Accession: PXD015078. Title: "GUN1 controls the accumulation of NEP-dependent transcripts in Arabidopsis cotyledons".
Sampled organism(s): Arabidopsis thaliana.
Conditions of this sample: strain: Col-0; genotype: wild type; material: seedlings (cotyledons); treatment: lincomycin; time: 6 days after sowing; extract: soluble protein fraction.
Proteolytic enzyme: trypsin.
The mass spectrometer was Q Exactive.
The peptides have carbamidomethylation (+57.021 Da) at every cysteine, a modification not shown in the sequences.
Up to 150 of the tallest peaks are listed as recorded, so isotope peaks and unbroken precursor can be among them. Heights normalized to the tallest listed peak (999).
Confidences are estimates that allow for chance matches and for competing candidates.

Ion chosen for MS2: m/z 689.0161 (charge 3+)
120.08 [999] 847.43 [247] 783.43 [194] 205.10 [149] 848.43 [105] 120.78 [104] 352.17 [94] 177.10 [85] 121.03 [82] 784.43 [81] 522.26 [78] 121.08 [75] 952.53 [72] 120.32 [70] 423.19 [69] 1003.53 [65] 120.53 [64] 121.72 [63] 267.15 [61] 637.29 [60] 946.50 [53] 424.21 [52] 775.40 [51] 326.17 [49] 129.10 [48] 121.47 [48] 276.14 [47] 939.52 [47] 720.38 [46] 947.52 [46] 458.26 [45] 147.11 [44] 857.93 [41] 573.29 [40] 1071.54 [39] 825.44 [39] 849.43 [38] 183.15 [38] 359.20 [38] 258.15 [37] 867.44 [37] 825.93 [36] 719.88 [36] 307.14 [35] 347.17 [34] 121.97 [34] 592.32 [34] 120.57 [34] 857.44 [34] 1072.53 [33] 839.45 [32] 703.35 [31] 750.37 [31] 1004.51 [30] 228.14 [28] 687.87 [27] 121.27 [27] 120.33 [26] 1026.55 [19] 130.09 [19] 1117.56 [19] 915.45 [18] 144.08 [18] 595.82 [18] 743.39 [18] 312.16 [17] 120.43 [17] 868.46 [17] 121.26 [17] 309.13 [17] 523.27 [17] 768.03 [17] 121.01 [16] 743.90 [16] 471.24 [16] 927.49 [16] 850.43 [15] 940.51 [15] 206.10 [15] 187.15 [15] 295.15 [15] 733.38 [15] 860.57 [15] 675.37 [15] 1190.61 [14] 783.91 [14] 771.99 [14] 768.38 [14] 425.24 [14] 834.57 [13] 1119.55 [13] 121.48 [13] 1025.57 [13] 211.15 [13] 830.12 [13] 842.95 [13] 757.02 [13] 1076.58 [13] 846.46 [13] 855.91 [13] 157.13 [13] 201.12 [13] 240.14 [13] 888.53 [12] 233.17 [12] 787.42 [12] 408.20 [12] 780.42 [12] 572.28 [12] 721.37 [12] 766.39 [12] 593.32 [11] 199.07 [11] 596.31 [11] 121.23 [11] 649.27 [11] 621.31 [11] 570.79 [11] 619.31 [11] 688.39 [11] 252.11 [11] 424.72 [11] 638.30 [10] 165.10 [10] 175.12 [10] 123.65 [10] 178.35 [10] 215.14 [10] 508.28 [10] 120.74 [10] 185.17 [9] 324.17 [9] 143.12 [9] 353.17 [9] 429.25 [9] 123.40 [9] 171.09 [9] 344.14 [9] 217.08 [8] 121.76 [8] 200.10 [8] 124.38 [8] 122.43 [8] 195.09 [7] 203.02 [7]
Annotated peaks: y1+ +K at 147.11, y3+ +M[Oxidation]E at 423.19, y4+ +V at 522.26, y5+ +D at 637.29, y6+ +L at 750.37, y7+ +P at 847.43, y7++ at 424.21, y8+ +V at 946.50, y9+ +G at 1003.53, y10++ +H at 570.79, y13++ +AIN at 719.88, y14++ +Q at 783.91, y15++ +F at 857.44, b2+ +FG at 205.10, b3+ +F at 352.17, b10+ at 1119.55, y1-H2O+ at 129.10, y1-NH3+ at 130.09, y2-H2O+ at 258.15, y3-CH4SO+ at 359.20, y4-CH4SO+ at 458.26, y5-CH4SO+ at 573.29, y7-CH4SO+ at 783.43, y9-CH4SO+ at 939.52, y10-CH4SO+ at 1076.58, y14-NH3++ at 775.40, y15-CH4SO++ at 825.44, a2+ at 177.10, a3+ at 324.17, int. PL-CO at 183.15, int. HG at 195.09, int. QA at 200.10, int. PL at 211.15, int. IN at 228.14, int. NH at 252.11, int. FF-CO at 267.15, int. FQ at 276.14, int. FF at 295.15, int. NHG at 309.13, int. PLD at 326.17, int. FQA at 347.17, int. NHGV at 408.20, int. VPLD at 425.24, int. PLDVM[Oxidation] at 572.28, imm. F at 120.08, b2+ M+1 at 206.10, b3+ M+1 at 353.17, y7++ M+1 at 424.72, y4+ M+1 at 523.27, y5+ M+1 at 638.30, y13++ M+1 at 720.38, y7-CH4SO+ M+1 at 784.43, y15-CH4SO++ M+1 at 825.93, y7+ M+1 at 848.43, y7+ M+2 at 849.43, y7+ M+3 at 850.43, y9-CH4SO+ M+1 at 940.51
ID: FGFFQAINHGVPLDVM[Oxidation]EK
Estimated confidence: secure, 99%
PTMs: oxidation on M16 | Formula: C96H141N23O26S | Calculated mass: 2064.0139 Da | Precursor error: +6.1 ppm | Matched intensity: 65% | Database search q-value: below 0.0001 | Neutral mass: 2064.026 Da | Residues the ladder does not order: F1-G2, A6-N8, M16-E17